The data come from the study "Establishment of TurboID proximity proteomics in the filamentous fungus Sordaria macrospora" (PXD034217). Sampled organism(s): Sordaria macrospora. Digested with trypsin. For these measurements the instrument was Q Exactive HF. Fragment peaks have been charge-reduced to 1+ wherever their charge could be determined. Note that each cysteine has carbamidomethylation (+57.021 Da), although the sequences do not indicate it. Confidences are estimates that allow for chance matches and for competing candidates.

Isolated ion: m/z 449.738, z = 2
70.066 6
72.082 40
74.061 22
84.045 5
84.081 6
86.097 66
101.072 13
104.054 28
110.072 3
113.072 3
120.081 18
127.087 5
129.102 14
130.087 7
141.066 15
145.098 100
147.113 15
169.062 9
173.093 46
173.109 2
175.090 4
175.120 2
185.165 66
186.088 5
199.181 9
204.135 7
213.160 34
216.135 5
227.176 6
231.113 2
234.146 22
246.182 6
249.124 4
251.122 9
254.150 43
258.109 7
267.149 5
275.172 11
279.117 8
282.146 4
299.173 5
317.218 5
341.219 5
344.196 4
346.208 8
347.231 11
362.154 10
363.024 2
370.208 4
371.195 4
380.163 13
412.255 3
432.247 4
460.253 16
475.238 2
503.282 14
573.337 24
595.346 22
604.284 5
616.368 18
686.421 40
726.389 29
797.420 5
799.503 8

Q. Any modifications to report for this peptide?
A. None to report.

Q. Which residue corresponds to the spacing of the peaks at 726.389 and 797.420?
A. The two peaks differ by 71.031; this matches alanine (A), residue mass 71.037.

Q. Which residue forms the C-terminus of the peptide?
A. Lysine, i.e. K.

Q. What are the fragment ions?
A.
m/z 147.113: y1
m/z 234.146: y2
m/z 347.231: y3
m/z 595.346: y5
m/z 726.389: y6
m/z 797.420: y7
m/z 173.093: b2
m/z 129.102: y1-H2O
m/z 130.087: y1-NH3
m/z 216.135: y2-H2O
m/z 74.061: a1
m/z 145.098: a2
m/z 231.113: int(FT-H2O)
m/z 249.124: int(FT)
m/z 251.122: int(MF-CO)
m/z 279.117: int(MF)
m/z 362.154: int(MFT-H2O)
m/z 380.163: int(MFT)
m/z 84.081: imm(K-NH3)
m/z 86.097: imm(L/I)
m/z 104.054: imm(M)
m/z 120.081: imm(F)

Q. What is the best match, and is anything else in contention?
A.
- TAMFTLSK (confidence 99%)

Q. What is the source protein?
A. Amidohydrolase-related domain-containing protein (SMACR_03114, A0A8S9A0P8), residues 236 to 243.

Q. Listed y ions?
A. y1, y2, y3, y5, y6 and y7.

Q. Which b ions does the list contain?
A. b2.